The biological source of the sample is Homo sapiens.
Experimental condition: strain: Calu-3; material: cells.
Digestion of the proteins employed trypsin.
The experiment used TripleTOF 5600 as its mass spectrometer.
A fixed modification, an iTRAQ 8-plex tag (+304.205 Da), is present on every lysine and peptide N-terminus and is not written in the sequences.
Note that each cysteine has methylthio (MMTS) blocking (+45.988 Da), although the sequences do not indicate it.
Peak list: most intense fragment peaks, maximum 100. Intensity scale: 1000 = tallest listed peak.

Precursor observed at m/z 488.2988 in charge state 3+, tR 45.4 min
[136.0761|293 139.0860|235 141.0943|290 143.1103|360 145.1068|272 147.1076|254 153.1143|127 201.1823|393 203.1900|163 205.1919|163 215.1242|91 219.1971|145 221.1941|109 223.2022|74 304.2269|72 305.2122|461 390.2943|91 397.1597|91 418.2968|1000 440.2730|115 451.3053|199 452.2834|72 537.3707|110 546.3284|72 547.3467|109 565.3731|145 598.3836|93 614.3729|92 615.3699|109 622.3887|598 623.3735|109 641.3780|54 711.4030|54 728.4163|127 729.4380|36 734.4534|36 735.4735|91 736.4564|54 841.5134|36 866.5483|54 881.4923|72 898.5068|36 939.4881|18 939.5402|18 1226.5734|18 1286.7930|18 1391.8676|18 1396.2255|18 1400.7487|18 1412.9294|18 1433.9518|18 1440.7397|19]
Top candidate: IFGINKY
Probability: 98%
Close rivals: -
Mods: only the fixed ones | Error: -4.1 ppm | Observed mass: 1461.875 Da | Residues the ladder does not order: K6-Y7
What each peak is: 136.0761 (imm Y); 305.2122 (whole tag); 418.2968 (b1); 537.3707 (a2); 547.3467 (b2-H2O); 565.3731 (b2); 614.3729 (y2); 622.3887 (b3); 711.4030 (y3-NH3); 728.4163 (y3); 735.4735 (b4); 841.5134 (y4); 881.4923 (y5-NH3)